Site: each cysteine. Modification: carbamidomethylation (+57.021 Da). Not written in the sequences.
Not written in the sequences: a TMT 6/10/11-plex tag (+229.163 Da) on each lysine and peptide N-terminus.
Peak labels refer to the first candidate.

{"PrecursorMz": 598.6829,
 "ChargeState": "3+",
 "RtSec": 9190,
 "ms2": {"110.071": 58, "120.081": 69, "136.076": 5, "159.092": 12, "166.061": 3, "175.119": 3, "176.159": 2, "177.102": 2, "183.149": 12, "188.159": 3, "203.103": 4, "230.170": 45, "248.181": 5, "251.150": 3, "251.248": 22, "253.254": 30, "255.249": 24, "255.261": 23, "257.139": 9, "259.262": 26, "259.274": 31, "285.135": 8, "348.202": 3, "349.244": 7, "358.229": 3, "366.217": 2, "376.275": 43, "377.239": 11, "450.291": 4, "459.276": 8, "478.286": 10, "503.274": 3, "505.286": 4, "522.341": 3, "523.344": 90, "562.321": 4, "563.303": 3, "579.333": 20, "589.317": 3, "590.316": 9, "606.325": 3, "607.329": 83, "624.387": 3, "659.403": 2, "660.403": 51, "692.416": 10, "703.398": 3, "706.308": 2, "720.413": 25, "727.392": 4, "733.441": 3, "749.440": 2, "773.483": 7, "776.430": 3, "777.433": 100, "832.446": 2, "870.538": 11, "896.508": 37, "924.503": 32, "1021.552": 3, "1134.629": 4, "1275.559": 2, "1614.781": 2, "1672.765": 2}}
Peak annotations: y1 +K 376.275; y2 +F 523.344; y3 +H 660.403; y4 +I 773.483; y5 +P 870.538; b1 +F 377.239; b2 +T 478.286; b3 +E 607.329; b4 +I 720.413; b5 +G 777.433; b6 +F 924.503; b7 +P 1021.552; b8 +I 1134.629; b3-H2O 589.317; a1 349.244; a2 450.291; a3 579.333; a4 692.416; a5 749.440; a6 896.508; IH internal 251.150; HF-CO internal 257.139; HF internal 285.135; PIH internal 348.202; H immonium 110.071; F immonium 120.081; intact tag 230.170
ID: FTEIGFPIHFK
ID confidence: almost certain, 99%
Other contenders: nothing close
PTMs: only the fixed ones
Theoretical neutral mass: 1793.0282 Da
Intensity explained: 73%
Cleavages seen: 10 of 10
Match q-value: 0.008
Protein: Vitellogenin (MGAL_10B083961, A0A8B6F3S5)
Precursor neutral mass: 1793.027 Da
Stretches of unproven order: none

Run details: Sample organism: Mytilus galloprovincialis. Sample details: material: oocytes; multiplexed conditions: seawater control, DMSO 1.5 M, ethylene glycol 1.5 M, each cryoprotectant with flash freezing or monitored slow freezing; fraction: 8. Proteins were subjected to digestion with trypsin. Analysis was carried out on LTQ Orbitrap Elite.